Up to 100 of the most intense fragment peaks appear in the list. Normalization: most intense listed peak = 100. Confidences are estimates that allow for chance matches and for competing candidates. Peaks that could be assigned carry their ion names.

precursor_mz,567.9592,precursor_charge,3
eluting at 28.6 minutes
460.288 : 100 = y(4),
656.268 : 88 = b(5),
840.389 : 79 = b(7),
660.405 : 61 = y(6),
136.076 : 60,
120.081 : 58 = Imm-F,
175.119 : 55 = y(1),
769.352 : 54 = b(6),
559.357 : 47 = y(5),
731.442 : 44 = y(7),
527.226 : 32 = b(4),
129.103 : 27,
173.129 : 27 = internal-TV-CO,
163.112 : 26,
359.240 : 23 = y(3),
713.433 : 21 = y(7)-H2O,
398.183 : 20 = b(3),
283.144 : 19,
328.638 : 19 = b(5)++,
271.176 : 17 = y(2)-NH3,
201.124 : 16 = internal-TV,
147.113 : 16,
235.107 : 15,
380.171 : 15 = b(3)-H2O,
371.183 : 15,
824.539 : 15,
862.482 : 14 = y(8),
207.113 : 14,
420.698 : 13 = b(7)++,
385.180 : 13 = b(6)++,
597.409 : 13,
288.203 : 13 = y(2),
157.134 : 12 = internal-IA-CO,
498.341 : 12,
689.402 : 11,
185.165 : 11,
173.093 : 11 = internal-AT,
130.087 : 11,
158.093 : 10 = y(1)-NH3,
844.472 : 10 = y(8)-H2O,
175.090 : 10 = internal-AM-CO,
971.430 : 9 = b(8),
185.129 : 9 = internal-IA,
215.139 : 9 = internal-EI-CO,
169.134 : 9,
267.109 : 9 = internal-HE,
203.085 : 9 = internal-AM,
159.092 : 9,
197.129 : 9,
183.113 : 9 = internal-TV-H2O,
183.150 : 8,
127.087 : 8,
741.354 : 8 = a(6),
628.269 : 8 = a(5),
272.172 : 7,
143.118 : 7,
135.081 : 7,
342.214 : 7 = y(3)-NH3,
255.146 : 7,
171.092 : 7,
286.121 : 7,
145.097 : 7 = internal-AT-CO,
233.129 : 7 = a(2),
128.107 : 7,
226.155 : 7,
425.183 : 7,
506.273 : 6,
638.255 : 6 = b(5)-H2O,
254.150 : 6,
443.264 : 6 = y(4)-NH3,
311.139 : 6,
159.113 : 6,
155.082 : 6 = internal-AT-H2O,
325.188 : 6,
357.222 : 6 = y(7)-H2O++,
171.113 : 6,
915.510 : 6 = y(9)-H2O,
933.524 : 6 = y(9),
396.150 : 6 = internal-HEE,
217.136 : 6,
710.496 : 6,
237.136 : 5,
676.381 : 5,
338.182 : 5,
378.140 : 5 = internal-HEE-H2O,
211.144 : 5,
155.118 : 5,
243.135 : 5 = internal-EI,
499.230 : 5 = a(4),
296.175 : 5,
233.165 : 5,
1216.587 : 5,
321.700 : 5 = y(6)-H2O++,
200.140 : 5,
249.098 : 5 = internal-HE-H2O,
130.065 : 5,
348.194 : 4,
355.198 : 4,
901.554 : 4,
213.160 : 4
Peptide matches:
  [Delta:H(2)C(2)]-FSHEEIAMATVTALR	likely
Observed mass: 1700.856 Da

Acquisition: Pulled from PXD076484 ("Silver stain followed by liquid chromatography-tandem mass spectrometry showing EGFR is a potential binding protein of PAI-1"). Taxon: Homo sapiens. Experimental condition: strain: Panc-1; material: pancreatic ductal adenocarcinoma cells; treatment: pull-down with bait Flag-PAI-1; extract: anti-Flag immunoprecipitate. Proteins were proteolysed with trypsin. Instrument: Q Exactive Plus; fragmentation: HCD.